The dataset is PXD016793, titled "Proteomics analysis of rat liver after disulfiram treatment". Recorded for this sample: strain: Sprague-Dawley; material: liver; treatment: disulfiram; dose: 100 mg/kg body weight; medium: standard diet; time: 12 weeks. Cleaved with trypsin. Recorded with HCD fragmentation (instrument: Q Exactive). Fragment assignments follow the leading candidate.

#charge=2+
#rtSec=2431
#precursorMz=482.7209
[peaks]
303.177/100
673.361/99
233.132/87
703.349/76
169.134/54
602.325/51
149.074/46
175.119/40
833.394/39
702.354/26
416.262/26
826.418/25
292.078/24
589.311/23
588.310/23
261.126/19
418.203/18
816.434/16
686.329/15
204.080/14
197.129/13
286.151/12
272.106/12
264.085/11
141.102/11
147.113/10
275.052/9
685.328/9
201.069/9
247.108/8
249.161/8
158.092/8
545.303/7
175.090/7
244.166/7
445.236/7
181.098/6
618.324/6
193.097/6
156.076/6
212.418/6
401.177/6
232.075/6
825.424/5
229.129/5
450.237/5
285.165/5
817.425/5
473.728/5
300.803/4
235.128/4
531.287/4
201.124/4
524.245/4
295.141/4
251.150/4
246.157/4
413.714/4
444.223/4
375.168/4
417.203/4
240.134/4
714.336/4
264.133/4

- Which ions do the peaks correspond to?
  - 175.119: y1 +R
- 246.157: y2 +A
- 416.262: y4 +GL
- 545.303: y5 +E
- 602.325: y6 +G
- 673.361: y7 +A
- 833.394: y8 +C[+57.0215]
- 417.203: y8++
- 292.078: b2 +MC[+57.0215]
- 158.092: y1-NH3
- 229.129: y2-NH3
- 264.085: a2

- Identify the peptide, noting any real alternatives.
  MC[+57.0215]AGEGLAR
Assignment confidence: strong, 95%
Probably mixed in: M[+15.9949]LNGLDQR [z=2] - b2 261.126, y2 303.177, b3 375.168, y3 418.203, y4 531.287, y5 588.310, y6 702.354